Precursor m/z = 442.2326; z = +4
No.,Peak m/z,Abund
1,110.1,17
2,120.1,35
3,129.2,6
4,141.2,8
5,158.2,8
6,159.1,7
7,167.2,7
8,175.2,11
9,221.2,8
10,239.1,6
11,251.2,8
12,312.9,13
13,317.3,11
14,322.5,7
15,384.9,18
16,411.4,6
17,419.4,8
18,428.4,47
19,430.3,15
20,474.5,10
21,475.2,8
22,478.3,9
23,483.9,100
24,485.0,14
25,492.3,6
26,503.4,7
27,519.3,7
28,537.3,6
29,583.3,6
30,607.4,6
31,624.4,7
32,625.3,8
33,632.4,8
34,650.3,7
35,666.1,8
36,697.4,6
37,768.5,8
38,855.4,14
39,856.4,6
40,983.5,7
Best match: NAIHTFVQSGSH(cam)LAAR
Probability: 90%
Modified residues: carbamidomethylation on H12
Calculated monoisotopic mass: 1764.9020 Da
Error: -0.4 ppm
Explained intensity: 49%
Bond coverage: 9 of 15
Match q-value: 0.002
Protein match: Catalase (CAT, P04040)
Residues: 507-522
Precursor neutral mass: 1764.901 Da
Peak labels: immonium H (110.1) | immonium F (120.1) | a2 or y1-NH3 (158.2) | y1 (175.2) | y5^2 (312.9) | y3 (317.3) | y7^2 (384.9) | y8^2 (428.4) | y4 (430.3) | y9^2 (492.3) | b5 (537.3) | y5-NH3 (607.4) | y5 (624.4) | y12^2 (666.1) | y7 (768.5) | y8 (855.4) | y8+i (856.4) | y9 (983.5)

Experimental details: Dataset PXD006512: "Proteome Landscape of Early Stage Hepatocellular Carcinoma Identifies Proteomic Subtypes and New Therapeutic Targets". The sample under study is from Homo sapiens. For digestion, trypsin was used. Data were collected with HCD fragmentation on Orbitrap Fusion. Fragment masses are of low resolution, good to about 0.5 m/z.